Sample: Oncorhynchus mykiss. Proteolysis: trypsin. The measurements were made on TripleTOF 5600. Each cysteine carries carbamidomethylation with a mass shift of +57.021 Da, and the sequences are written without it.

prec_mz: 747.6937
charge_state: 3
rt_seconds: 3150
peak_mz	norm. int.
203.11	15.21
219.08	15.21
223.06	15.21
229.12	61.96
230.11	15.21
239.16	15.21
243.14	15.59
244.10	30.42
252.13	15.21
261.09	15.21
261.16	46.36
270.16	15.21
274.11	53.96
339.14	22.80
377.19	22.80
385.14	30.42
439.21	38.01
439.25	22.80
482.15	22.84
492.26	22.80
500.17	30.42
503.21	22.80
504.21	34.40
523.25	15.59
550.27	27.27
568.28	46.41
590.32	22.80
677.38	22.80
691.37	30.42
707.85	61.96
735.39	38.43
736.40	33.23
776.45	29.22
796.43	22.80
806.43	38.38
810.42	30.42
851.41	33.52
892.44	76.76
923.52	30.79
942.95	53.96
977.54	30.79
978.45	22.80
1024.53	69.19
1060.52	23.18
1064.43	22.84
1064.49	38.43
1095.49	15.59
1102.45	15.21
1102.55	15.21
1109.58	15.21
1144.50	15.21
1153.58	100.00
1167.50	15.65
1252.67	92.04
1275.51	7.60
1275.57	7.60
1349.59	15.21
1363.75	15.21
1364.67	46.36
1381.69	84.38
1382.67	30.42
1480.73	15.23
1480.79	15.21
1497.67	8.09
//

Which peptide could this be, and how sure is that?
IDQTGDMVEVETLNKETYR (99%)

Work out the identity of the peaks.
568.28 y4
810.42 y6
1024.53 y8
1153.58 y9
1252.67 y10
1381.69 y11
1480.79 y12
892.44 y15++
942.95 y16++
1064.49 y18++
229.12 b2
550.27 y4-H2O
1364.67 y11-NH3

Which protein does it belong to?
Amine oxidase (GSONMT00032668001, A0A060XVH7), residues 133 to 151; it is shared, with other genes numbering 1.

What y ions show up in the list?
y4, y6, y8, y9, y10, y11, y12, y15, y16 and y18.